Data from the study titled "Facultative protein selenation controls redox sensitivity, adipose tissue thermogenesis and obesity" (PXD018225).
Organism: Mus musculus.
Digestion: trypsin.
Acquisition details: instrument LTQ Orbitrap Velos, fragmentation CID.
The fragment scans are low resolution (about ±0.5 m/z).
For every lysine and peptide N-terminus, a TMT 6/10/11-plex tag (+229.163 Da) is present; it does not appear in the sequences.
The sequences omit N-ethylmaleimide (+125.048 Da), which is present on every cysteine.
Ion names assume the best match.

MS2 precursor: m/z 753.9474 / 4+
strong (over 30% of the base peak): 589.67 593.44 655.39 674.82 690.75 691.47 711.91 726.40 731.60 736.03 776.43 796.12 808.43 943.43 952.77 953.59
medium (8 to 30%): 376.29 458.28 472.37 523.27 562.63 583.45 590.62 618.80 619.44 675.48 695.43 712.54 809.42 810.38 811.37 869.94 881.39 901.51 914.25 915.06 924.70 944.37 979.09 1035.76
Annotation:
376.29  y1 +K
808.43  y5
583.45  y6(2+) +K
618.80  y7(2+) +A
711.91  y8(2+) +W
776.43  y9(2+) +E
979.09  y12(2+) +EYL
1035.76  y13(2+) +L
690.75  y13(3+)
943.43  b4
472.37  b4(2+)
593.44  b6(2+) +LE
674.82  b7(2+) +Y
731.60  b8(2+) +L
796.12  b9(2+) +E
924.70  b11(2+) +WA
736.03  b12(3+) +K
809.42  y5 isotope
944.37  b4 isotope
Top hit: EKNILEYLEWAKPFTSK, 99%
Modified residues: only the fixed ones
Elemental formula: C131[13C]16H230N26[15N]4O36
Calculated monoisotopic mass: 3011.7507 Da
Bond coverage: 10 of 16
Taxon: Mus musculus